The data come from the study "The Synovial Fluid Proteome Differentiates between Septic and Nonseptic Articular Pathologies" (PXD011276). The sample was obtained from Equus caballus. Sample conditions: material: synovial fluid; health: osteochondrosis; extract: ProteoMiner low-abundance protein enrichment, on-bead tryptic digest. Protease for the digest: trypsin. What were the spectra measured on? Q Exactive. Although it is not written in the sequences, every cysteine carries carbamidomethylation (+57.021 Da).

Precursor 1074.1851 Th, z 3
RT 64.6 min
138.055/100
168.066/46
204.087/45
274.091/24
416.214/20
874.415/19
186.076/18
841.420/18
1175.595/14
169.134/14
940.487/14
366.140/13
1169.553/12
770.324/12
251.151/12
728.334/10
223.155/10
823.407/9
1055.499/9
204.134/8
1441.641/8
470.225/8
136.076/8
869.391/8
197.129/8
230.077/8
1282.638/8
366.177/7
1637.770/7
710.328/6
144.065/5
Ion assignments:
* 204.134 = y2 +GK
* 416.214 = y4 +PN(deam)
* 770.324 = y7 +GCH
* 869.391 = y8 +V
* 1441.641 = y13
* 1637.770 = y15 +PV
* 251.151 = b2 +HL
* 366.177 = b3 +D
* 728.334 = b6 +FNT
* 841.420 = b7 +L
* 940.487 = b8 +V
* 1169.553 = b10 +DN
* 1282.638 = b11 +I
* 710.328 = b6-H2O
* 823.407 = b7-H2O
* 223.155 = a2
* 470.225 = PVTGD internal
Candidates, best first: {"HLDFNTLVDNISVDPVTGDLWVGCHPN(deam)GK": "95%"}
Theoretical neutral mass: 3219.5295 Da; Error: +1.2 ppm; Explained intensity: 35%; Bond coverage: 13 of 28; From protein: Paraoxonase (PON1, F7DTV1); Protein's organism: Equus caballus; Residues the ladder does not order: H1-L2, F4-T6, D9-N10, S12-D14, P15-V16, T17-W21, G23-H25, P26-N27, G28-K29